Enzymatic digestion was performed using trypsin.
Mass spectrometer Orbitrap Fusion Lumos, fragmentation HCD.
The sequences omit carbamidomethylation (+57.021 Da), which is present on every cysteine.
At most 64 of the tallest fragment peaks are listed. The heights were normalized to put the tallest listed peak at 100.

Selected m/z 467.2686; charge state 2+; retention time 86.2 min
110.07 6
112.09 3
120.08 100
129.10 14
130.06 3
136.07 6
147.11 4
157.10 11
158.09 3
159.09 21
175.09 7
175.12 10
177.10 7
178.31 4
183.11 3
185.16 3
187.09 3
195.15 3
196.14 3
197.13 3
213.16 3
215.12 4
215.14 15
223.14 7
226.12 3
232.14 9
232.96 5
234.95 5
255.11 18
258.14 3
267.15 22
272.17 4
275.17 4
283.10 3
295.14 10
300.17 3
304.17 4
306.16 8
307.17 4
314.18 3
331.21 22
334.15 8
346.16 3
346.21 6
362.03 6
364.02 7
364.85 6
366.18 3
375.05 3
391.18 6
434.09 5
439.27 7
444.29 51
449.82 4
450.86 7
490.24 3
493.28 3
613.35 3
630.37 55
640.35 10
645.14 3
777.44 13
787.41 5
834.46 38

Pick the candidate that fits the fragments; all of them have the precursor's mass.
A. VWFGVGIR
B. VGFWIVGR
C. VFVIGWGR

VGFWIVGR (B). Matching b and y ions: 4 for A, 10 for B and 4 for C.

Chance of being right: 99%
Interpreted peaks:
* 175.12 = y(1)
* 232.14 = y(2)
* 331.21 = y(3)
* 444.29 = y(4)
* 630.37 = y(5)
* 777.44 = y(6)
* 834.46 = y(7)
* 157.10 = b(2)
* 304.17 = b(3)
* 490.24 = b(4)
* 158.09 = y(1)-NH3
* 215.12 = y(2)-NH3
* 314.18 = y(3)-NH3
* 613.35 = y(5)-NH3
* 307.17 = y(5)-NH3++
* 129.10 = a(2)
* 185.16 = internal IV-CO
* 213.16 = internal IV
* 272.17 = internal WI-CO
* 300.17 = internal WI
* 306.16 = internal FW-CO
* 334.15 = internal FW
* 391.18 = internal GFW
* 112.09 = imm. R-NH3
* 120.08 = imm. F
* 159.09 = imm. W